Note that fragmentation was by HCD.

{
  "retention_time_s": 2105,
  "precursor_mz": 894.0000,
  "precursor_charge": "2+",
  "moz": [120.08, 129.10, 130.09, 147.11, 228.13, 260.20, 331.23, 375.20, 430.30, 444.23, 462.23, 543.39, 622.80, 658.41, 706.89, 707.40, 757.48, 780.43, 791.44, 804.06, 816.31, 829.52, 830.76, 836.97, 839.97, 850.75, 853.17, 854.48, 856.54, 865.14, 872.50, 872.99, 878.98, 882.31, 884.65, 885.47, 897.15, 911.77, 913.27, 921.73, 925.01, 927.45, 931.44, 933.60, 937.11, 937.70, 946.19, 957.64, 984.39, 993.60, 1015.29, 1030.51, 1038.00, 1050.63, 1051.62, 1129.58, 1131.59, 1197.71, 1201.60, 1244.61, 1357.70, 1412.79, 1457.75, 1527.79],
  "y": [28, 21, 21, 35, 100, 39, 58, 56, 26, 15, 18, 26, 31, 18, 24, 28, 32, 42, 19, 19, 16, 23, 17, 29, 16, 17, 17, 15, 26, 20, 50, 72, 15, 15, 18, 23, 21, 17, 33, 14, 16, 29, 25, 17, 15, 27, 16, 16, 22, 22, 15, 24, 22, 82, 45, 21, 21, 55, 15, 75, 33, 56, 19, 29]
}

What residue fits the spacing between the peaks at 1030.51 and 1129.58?
A difference of 99.07 is observed; it matches valine (V), residue mass 99.07.

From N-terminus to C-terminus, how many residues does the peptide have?
The peptide is 16 residues long.

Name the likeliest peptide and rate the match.
(+43.01)-ALFSQFGHVVDIVALK
Reliability: firm
Other candidates: none found

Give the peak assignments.
immonium F (120.08), y1-18 (129.10), y1-17 (130.09), y1 (147.11), b2 (228.13), y2 (260.20), y3 (331.23), b3 (375.20), y4 (430.30), b4-18 (444.23), b4 (462.23), y5 (543.39), b11(2+) (622.80), y6 (658.41), y13(2+) (706.89), y7 (757.48), y14(2+) (780.43), y15(2+) (836.97), y8 (856.54), precursor-17(2+) (885.47), b8 (931.44), y9 (993.60), b9 (1030.51), y10 (1050.63), b10 (1129.58), y11 (1197.71), b11 (1244.61), b12 (1357.70), y13 (1412.79), b14 (1527.79)

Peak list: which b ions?
b2, b3, b4, b8, b9, b10, b11, b12 and b14.

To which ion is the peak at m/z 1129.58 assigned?
At m/z 1129.58: b10, corresponding to the first 10 residues (ALFSQFGHVV), charge 1+.

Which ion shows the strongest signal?
The peak at m/z 228.13 is assigned to b2, which represents the first 2 residues (AL), charge 1+.